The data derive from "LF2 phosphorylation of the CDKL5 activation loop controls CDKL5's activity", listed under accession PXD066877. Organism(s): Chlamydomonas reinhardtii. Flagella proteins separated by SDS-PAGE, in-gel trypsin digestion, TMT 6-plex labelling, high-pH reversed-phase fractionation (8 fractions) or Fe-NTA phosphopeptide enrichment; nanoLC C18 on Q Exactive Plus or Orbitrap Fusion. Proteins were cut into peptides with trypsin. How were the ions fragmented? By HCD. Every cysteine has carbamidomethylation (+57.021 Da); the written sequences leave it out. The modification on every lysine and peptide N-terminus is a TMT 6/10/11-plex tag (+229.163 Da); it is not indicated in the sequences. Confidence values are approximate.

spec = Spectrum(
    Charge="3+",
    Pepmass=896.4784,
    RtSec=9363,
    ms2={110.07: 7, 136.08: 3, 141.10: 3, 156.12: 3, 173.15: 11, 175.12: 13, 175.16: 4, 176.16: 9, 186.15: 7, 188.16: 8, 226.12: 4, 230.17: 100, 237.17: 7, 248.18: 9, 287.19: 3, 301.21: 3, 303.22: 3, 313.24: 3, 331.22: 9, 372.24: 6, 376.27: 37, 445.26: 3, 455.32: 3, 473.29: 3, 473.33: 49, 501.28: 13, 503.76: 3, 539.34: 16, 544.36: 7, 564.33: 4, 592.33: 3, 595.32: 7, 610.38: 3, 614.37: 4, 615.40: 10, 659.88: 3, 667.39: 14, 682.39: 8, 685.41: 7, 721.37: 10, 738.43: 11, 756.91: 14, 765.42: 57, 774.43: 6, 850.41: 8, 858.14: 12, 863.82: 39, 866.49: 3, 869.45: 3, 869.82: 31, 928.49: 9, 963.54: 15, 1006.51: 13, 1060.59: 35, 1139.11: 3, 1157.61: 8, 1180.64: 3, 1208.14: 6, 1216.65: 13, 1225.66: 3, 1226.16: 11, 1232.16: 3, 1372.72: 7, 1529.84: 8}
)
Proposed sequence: TGGFEERKPS[+79.9663]PPQAGAYK, 99%
Formula: C109[13C]12H191N27[15N]3O36P
Intensity explained: 56%
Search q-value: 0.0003
Residues whose order the peaks leave open: P9-S10
Peaks accounted for: {"y1": 376.27, "y2": 539.34, "y3": 610.38, "y4": 667.39, "y5": 738.43, "y6": 866.49, "y7": 963.54, "y8": 1060.59, "b1": 331.22, "b3": 445.26, "b4": 592.33, "b5": 721.37, "b6": 850.41, "b7": 1006.51, "b7 2+": 503.76, "b8 2+": 682.39, "b10-H3PO4": 1529.84, "b10-H3PO4 2+": 765.42, "a1": 303.22, "a4": 564.33, "parent-H3PO4 3+": 863.82, "int(PQ)": 226.12, "int(KP)": 455.32, "immonium Y": 136.08, "intact tag": 230.17}